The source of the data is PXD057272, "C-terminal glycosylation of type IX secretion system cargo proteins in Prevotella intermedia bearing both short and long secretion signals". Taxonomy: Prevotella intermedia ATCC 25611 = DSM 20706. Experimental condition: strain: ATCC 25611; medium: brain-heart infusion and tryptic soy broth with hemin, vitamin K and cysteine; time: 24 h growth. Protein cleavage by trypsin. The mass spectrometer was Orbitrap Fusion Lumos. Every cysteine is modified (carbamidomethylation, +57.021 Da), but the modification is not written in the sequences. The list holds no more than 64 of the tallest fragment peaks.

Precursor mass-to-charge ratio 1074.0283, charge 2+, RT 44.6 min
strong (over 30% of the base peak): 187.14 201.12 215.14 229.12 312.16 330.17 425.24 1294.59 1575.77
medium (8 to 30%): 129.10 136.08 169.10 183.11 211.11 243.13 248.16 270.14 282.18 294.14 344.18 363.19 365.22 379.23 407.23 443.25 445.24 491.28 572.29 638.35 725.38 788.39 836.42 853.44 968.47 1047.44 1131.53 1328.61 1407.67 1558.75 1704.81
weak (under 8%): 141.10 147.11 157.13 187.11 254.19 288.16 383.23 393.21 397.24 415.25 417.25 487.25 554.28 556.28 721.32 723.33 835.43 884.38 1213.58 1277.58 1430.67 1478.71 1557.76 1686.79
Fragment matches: y1 147.11 | y2 248.16 | y3 363.19 | y4 491.28 | y5 638.35 | y6 725.38 | y7 853.44 | y8 968.47 | y9 1131.53 | y10 1294.59 | y11 1407.67 | y12 1478.71 | y13 1575.77 | y13^2 788.39 | y14 1704.81 | b2 229.12 | b3 330.17 | b4 443.25 | b5 572.29 | y1-H2O 129.10 | y7-H2O 835.43 | y7-NH3 836.42 | y13-H2O 1557.76 | y13-NH3 1558.75 | y14-H2O 1686.79 | b2-H2O 211.11 | b3-H2O 312.16 | b4-H2O 425.24 | b5-H2O 554.28 | a2 201.12 | a4 415.25 | internal PA-CO 141.10 | internal PA 169.10 | internal TI-CO 187.14 | internal TI 215.14 | internal IE 243.13 | internal PAI 282.18 | internal TIE 344.18 | internal PAIY 445.24 | internal PAIYYD 723.33 | imm(Y) 136.08
Peptide candidates:
- [Acetyl]-SVTIEPAIYYDQSFKDTK - 90%
Calculated monoisotopic mass: 2146.0470 Da | Error: -2.3 ppm | Matched intensity: 82% | Measured neutral mass: 2146.042 Da | Order taken from the database: S1-V2